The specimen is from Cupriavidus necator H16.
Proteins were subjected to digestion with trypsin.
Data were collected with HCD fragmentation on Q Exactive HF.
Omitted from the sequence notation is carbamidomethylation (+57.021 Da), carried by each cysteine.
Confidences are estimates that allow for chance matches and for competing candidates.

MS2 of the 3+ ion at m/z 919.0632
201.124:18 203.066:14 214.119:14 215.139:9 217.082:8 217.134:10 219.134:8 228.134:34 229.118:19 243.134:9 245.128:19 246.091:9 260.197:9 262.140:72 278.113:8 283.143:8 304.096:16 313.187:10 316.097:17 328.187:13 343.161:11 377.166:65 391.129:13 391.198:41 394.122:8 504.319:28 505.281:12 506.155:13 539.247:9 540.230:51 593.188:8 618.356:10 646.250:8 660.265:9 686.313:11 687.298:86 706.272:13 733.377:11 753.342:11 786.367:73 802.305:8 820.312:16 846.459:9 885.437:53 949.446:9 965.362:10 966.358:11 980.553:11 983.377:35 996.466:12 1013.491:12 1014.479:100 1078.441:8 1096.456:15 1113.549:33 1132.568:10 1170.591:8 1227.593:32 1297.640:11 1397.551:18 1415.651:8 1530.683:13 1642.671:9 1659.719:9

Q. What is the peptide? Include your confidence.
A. DSMGDSLNYLEDGMNVEVVFYN[Deamidated]DK - confident

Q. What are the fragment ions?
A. y2+ = 262.14 | y3+ = 377.17 | y4+ = 540.23 | y5+ = 687.30 | y6+ = 786.37 | y7+ = 885.44 | y8+ = 1014.48 | y9+ = 1113.55 | y10+ = 1227.59 | y12+ = 1415.65 | y13+ = 1530.68 | y14+ = 1659.72 | b2+ = 203.07 | b4+ = 391.13 | b5+ = 506.16 | b6+ = 593.19 | b7+ = 706.27 | b8+ = 820.31 | b9+ = 983.38 | b10+ = 1096.46 | b13+ = 1397.55 | y8-H2O+ = 996.47 | b3-H2O+ = 316.10 | b8-H2O+ = 802.31 | b9-H2O+ = 965.36 | b9-NH3+ = 966.36 | internal SL = 201.12 | internal NV = 214.12 | internal LE-CO = 215.14 | internal LN = 228.13 | internal VE = 229.12 | internal LE = 243.13 | internal MN = 246.09 | internal NY = 278.11 | internal MGD = 304.10 | internal VEV = 328.19 | internal NVE = 343.16 | internal LNY = 391.20 | internal YN[Deamidated]D = 394.12

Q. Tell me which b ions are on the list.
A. b2, b4, b5, b6, b7, b8, b9, b10 and b13.

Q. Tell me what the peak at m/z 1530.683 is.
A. You are looking at y13+ at m/z 1530.683, which corresponds to the last 13 residues (DGMNVEVVFYNDK), charge 1+.